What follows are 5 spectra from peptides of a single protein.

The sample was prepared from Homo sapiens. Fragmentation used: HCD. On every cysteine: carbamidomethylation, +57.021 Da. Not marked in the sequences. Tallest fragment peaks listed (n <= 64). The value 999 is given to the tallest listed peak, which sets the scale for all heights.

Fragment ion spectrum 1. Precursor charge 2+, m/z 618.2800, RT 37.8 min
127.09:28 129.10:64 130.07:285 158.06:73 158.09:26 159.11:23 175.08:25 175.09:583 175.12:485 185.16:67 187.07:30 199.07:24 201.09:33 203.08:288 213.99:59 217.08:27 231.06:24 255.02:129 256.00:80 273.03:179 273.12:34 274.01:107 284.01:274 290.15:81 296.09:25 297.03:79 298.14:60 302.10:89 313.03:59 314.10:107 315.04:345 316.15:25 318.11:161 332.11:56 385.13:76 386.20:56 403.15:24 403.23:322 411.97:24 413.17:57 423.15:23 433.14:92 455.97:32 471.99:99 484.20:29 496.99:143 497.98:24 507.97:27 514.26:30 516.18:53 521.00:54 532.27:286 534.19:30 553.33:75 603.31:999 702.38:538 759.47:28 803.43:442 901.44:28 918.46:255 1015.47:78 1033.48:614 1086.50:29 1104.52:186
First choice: MADDTVAELDR, probability 99%
Peak labels: {"175.12": "y1", "290.15": "y2", "403.23": "y3", "532.27": "y4", "603.31": "y5", "702.38": "y6", "803.43": "y7", "918.46": "y8", "1033.48": "y9", "1104.52": "y10", "203.08": "b2", "318.11": "b3", "433.14": "b4", "534.19": "b5", "158.09": "y1-17", "273.12": "y2-17", "386.20": "y3-17", "514.26": "y4-18", "901.44": "y8-17", "1015.47": "y9-18", "1086.50": "y10-18", "516.18": "b5-18", "175.09": "a2", "187.07": "internal AD", "199.07": "internal DT-18", "201.09": "internal AE", "217.08": "internal DT", "231.06": "internal DD", "298.14": "internal DTV-18", "302.10": "internal ADD", "314.10": "internal DDT-18", "316.15": "internal DTV", "332.11": "internal DDT", "403.15": "internal ADDT"}

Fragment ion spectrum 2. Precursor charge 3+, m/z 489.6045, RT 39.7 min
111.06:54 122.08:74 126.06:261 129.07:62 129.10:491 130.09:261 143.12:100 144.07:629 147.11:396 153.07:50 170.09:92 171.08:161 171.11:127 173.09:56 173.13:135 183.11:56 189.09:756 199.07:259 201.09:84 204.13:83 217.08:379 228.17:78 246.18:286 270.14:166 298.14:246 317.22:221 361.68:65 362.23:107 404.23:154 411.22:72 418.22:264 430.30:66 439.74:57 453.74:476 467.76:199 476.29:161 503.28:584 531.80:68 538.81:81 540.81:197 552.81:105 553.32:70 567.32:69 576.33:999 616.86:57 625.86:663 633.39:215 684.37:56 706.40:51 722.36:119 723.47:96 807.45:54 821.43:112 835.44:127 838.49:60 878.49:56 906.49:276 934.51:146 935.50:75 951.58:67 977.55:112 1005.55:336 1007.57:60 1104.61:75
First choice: DTVAELDRHLAVK, probability 99%
Peak labels: {"147.11": "y1", "246.18": "y2", "317.22": "y3", "430.30": "y4", "362.23": "y6(2+)", "838.49": "y7", "951.58": "y8", "476.29": "y8(2+)", "540.81": "y9(2+)", "576.33": "y10(2+)", "625.86": "y11(2+)", "217.08": "b2", "129.10": "y1-18", "130.09": "y1-17", "228.17": "y2-18", "531.80": "y9-18(2+)", "616.86": "y11-18(2+)", "199.07": "b2-18", "298.14": "b3-18", "189.09": "a2", "143.12": "internal VA-28", "171.11": "internal VA", "173.09": "internal AE-28", "201.09": "internal AE"}

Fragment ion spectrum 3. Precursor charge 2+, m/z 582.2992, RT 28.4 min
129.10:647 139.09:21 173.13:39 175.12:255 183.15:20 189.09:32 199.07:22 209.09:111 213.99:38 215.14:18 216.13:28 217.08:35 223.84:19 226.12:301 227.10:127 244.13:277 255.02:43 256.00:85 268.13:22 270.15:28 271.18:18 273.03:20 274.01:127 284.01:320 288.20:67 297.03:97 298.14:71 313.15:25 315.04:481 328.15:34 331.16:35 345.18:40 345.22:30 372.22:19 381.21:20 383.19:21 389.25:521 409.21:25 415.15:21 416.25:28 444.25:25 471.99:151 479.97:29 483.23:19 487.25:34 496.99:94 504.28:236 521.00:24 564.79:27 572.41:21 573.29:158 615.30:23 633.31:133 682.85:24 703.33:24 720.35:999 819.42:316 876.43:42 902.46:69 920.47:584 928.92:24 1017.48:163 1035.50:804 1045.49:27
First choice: KDTVSEDTIR, probability 99%
Peak labels: {"175.12": "y1", "288.20": "y2", "389.25": "y3", "504.28": "y4", "633.31": "y5", "720.35": "y6", "819.42": "y7", "920.47": "y8", "1035.50": "y9", "244.13": "b2", "345.18": "b3", "444.25": "b4", "271.18": "y2-17", "372.22": "y3-17", "487.25": "y4-17", "615.30": "y5-18", "703.33": "y6-17", "902.46": "y8-18", "1017.48": "y9-18", "226.12": "b2-18", "227.10": "b2-17", "328.15": "b3-17", "216.13": "a2", "416.25": "a4", "573.29": "precursor-18(2+)", "189.09": "internal DT-28", "199.07": "internal DT-18", "215.14": "internal TI", "217.08": "internal DT"}

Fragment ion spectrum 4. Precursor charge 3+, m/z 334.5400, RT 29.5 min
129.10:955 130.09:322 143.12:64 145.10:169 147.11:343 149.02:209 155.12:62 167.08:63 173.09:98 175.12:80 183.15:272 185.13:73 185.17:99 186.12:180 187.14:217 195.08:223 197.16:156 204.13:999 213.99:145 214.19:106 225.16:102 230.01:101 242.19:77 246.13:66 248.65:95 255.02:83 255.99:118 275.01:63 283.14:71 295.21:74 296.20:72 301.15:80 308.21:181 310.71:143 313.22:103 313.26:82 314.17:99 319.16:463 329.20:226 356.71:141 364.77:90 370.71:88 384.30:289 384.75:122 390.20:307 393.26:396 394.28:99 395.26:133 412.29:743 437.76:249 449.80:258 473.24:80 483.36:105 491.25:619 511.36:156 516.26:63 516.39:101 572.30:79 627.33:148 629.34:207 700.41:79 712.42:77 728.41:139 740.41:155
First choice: KIAVVTADGK, probability 90%
Peak labels: {"147.11": "y1", "204.13": "y2", "319.16": "y3", "390.20": "y4", "491.25": "y5", "246.13": "y5(2+)", "242.19": "b2", "313.22": "b3", "412.29": "b4", "511.36": "b5", "129.10": "y1-18", "130.09": "y1-17", "186.12": "y2-18", "301.15": "y3-18", "473.24": "y5-18", "572.30": "y6-18", "225.16": "b2-17", "295.21": "b3-18", "296.20": "b3-17", "394.28": "b4-18", "395.26": "b4-17", "214.19": "a2", "384.30": "a4", "483.36": "a5", "145.10": "internal TA-28", "173.09": "internal TA", "185.13": "internal IA"}

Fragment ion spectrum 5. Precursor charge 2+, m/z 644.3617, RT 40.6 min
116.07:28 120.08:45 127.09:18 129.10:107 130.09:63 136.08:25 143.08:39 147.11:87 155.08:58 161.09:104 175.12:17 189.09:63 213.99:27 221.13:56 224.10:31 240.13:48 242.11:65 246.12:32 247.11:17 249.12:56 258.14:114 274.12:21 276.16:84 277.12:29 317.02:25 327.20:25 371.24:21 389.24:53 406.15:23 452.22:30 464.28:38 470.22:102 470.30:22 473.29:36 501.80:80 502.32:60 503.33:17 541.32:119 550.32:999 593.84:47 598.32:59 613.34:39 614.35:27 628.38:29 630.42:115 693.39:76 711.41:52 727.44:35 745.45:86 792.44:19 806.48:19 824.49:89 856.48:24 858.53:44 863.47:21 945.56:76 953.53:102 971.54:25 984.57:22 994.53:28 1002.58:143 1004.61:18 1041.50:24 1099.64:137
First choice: TSPGSLDKIAVVT, probability 99%
Peak labels: {"389.24": "y4", "502.32": "y5", "630.42": "y6", "745.45": "y7", "858.53": "y8", "945.56": "y9", "473.29": "y9(2+)", "1002.58": "y10", "501.80": "y10(2+)", "1099.64": "y11", "550.32": "y11(2+)", "593.84": "y12(2+)", "189.09": "b2", "727.44": "y7-18", "464.28": "y9-18(2+)", "984.57": "y10-18", "541.32": "y11-18(2+)", "161.09": "a2", "258.14": "a3", "127.09": "internal PG-28", "155.08": "internal PG", "224.10": "internal SPG-18", "242.11": "internal SPG", "470.22": "internal PGSLD", "470.30": "internal LDKI", "598.32": "internal PGSLDK"}

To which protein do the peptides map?
Ribosome-recycling factor, mitochondrial (MRRF, Q96E11).

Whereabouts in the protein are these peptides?
TSPGSLDKIAVVT (111-123), KIAVVTADGK (118-127), KDTVSEDTIR (223-232), MADDTVAELDR (241-251), DTVAELDRHLAVK (244-256).

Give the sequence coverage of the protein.
Of 262 residues, they cover 43 (16%).